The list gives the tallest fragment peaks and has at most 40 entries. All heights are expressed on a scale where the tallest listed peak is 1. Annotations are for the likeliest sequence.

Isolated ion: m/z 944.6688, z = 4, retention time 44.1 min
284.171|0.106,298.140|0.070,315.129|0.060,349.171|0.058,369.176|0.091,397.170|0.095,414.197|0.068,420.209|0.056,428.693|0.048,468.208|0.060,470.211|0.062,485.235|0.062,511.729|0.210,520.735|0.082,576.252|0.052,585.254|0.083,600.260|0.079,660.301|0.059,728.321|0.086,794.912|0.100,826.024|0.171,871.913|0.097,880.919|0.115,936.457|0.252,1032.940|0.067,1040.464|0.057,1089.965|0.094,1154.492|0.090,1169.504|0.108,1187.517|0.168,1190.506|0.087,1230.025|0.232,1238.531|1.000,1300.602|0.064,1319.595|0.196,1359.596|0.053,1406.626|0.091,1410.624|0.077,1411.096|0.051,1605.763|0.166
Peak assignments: 1238.531 y23++, 1230.025 y23-NH3++, 1319.595 y12, 826.024 y23+++, 1187.517 b11, 1169.504 b11-H2O, 397.170 b4-NH3, 1089.965 y20++, 1406.626 y13, 1154.492 y21++, 728.321 b7, 600.260 b6, 298.140 internal PAE, 414.197 b4, 1032.940 y19++, 1300.602 b12, 485.235 b5, 315.129 b3, 468.208 b5-NH3, 660.301 y12++, 349.171 y3, 1040.464 b10-H2O, 420.209 y4, 1359.596 y25++, 576.252 y10++
Possible sequences:
1. QADVADQQTTELPAENGETENQSPASEEEKEAKSD (fairly high)
Modified residues: none
Formula: C151H239N43O70
Calculated monoisotopic mass: 3774.6464 Da
Mass error: -0.1 ppm
Bonds covered: 16 of 34
Source protein: Non-histone chromosomal protein HMG-14 (Hmgn1, P18608)
Species: Mus musculus
Measured neutral mass: 3774.646 Da
Order taken from the database: Q1-D3, Q8-T10, P13-A14, G17-Q22, P24-A25, S26-E31, K33-D35

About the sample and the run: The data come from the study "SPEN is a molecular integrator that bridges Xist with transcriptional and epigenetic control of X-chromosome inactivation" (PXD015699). The sample material stems from Mus musculus. Proteins were subjected to digestion with trypsin. Acquisition: HCD on Q Exactive HF-X.